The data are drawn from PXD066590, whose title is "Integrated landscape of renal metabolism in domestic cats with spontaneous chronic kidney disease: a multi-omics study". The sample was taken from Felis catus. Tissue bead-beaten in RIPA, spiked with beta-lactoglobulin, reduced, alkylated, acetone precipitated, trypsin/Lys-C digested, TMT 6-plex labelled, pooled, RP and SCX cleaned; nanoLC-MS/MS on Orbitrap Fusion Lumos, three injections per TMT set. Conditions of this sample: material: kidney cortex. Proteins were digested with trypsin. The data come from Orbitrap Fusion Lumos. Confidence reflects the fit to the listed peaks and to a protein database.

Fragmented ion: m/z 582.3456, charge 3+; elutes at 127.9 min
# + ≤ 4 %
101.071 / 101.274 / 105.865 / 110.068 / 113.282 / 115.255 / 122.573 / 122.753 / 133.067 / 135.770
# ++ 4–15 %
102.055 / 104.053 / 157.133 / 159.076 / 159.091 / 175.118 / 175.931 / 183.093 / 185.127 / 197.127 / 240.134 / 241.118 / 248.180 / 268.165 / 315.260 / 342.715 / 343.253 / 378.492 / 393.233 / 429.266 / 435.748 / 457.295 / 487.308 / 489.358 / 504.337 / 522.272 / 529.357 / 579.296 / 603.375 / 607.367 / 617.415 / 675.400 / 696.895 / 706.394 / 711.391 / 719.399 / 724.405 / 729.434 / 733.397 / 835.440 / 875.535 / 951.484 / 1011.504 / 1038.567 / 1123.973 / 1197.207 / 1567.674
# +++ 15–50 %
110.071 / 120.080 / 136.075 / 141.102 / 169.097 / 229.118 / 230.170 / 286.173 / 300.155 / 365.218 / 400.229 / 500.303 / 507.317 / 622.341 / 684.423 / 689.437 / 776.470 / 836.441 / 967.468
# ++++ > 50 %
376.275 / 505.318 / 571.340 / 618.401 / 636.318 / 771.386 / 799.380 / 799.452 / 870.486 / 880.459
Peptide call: (tmt)-AQAALDAVSALEK(tmt) - 99%
Modifications: a TMT 6/10/11-plex tag on the N-terminus and a TMT 6/10/11-plex tag on K13
Mass error: +0.8 ppm
Explained intensity: 41%
Bonds covered: 11 of 12
Protein's organism: Felis catus
Annotated peaks: 376.275 = y1, 505.318 = y2, 571.340 = b4, 799.452 = b6, 870.486 = b7, 618.401 = y3, 776.470 = y5, 230.170 = intact tag, 500.303 = b3, 689.437 = y4, 684.423 = b5, 300.155 = int. ALD, 102.055 = immonium E, 429.266 = b2, 487.308 = y2-H2O, 875.535 = y6, 1038.567 = b9-H2O, 101.071 = immonium Q